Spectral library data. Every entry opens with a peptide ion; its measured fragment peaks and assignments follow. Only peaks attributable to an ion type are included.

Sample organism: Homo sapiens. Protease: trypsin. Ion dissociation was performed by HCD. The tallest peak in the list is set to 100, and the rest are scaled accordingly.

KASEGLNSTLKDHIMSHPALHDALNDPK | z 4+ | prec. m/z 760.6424
```text
(110.072) 4 = H immonium
(129.103) 28 = y1-H2O
(147.113) 6 = y1
(226.156) 13 = y2-H2O
(244.166) 100 = y2
(586.324) 4 = b6
(595.813) 13 = y11 2+
(657.357) 5 = y6
(673.346) 6 = b19 3+
(691.361) 4 = b13 2+
(747.899) 5 = b14 2+
(756.390) 7 = parent-NH3 4+
(772.386) 6 = y7
(795.070) 6 = b22 3+
(813.417) 6 = b15 2+
(818.744) 5 = b23 3+
(819.081) 9 = b23 3+ 13C
(909.449) 7 = y8
(916.464) 4 = b17-H2O 2+
(925.467) 10 = b17 2+
(932.804) 43 = b26 3+
(947.465) 19 = y26 3+
(971.165) 4 = y27 3+
(1001.516) 4 = b10
(1022.529) 4 = y9
(1066.060) 4 = b20 2+
(1066.555) 6 = b20 2+ 13C
(1190.622) 6 = y11
```
Certainty: near certain, 99%

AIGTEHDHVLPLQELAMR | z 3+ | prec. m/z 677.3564
```text
(110.072) 10 = H immonium
(157.134) 47 = a2
(175.119) 13 = y1
(183.150) 19 = int. LP-CO
(185.129) 15 = b2
(211.144) 10 = int. LP
(377.196) 8 = y3
(431.196) 28 = b8 2+
(479.263) 29 = y8 2+
(480.730) 28 = b9 2+
(490.282) 17 = y4
(537.275) 12 = b10 2+
(619.325) 23 = y5
(724.323) 8 = b7
(730.357) 8 = y6-NH3
(747.382) 40 = y6
(860.467) 20 = y7
(923.469) 34 = y16 2+
(957.519) 100 = y8
(960.455) 21 = b9
(1070.611) 22 = y9
(1073.536) 21 = b10
```
Certainty: near certain, 99%